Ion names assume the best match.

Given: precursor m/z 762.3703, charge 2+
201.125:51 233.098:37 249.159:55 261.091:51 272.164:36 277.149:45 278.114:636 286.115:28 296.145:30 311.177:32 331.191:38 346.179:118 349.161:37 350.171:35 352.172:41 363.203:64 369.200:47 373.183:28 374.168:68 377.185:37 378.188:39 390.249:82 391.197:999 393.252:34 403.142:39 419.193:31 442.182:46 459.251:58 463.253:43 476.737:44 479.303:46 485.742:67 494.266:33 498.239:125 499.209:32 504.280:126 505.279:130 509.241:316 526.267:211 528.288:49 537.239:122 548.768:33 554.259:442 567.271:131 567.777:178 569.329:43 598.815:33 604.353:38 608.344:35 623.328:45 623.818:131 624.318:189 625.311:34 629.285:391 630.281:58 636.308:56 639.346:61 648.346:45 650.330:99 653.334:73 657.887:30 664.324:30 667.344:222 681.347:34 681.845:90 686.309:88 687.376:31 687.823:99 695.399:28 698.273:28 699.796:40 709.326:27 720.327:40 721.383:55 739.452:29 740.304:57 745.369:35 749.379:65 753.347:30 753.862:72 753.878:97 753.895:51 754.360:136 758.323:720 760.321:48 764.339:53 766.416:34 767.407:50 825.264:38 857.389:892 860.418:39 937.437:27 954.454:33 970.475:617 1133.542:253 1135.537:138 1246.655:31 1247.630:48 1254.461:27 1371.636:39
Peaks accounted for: 369.20 -> y3, 498.24 -> y4, 629.29 -> y5, 758.32 -> y6, 857.39 -> y7, 970.48 -> y8, 485.74 -> y8++, 1133.54 -> y9, 567.27 -> y9++, 623.82 -> y10++, 278.11 -> b2, 391.20 -> b3, 554.26 -> b4, 667.34 -> b5, 766.42 -> b6, 352.17 -> y3-NH3, 740.30 -> y6-H2O, 476.74 -> y8-H2O++, 261.09 -> b2-NH3, 373.18 -> b3-H2O, 374.17 -> b3-NH3, 537.24 -> b4-NH3, 749.38 -> b6-NH3, 363.20 -> a3, 526.27 -> a4, 639.35 -> a5, 753.86 -> prec-NH3++, 504.28 -> internal NLYI, 567.78 -> y9++ M+1, 624.32 -> y10++ M+1
Top hit: YNLYIVEMEGHR [99%]
Modified residues: none | Elemental formula: C68H102N18O20S | Matched intensity: 66% | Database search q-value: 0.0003 | Species: Phocaeicola dorei | Observed mass: 1522.726 Da | Order not shown by the fragments: Y1-N2, G10-R12

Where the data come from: The sample analysed here came from Phocaeicola dorei CL02T00C15. Peptides were produced with trypsin as the protease. Mass spectrometer used: timsTOF Pro.